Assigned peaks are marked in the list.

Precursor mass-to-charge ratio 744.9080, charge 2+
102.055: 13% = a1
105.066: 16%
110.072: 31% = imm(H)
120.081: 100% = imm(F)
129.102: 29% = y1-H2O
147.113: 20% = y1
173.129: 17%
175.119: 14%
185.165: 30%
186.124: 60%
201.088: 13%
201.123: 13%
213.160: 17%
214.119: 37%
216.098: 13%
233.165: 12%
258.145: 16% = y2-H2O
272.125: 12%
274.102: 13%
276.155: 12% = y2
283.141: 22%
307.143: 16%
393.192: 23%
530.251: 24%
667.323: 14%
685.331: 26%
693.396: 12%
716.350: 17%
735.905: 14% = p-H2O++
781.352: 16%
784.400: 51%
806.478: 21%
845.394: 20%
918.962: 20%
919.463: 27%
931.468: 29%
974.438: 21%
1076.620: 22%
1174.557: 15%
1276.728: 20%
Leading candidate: EFAEHIFLLIEK
Confidence in the match: low, 60%
Competing matches: something else (low, 40%)
Neutral mass: 1487.801 Da
Looks chimeric with: HAELSFVFLTDGVTGNDSLEESVHSMR/4 at m/z 745.11, with 175.119 (y1) | 393.192 (y3) | 530.251 (y4) | 685.331 (b6) | 716.350 (y6) | 784.400 (b7) | 845.394 (y7) | 931.468 (b8) | 974.438 (y8) | 1174.557 (y10)

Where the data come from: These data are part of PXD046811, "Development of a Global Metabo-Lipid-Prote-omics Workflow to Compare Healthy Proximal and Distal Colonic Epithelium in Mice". Sample source (organism): Mus musculus. The protease used was trypsin. The instrument was Q Exactive HF-X, and the fragmentation method was HCD.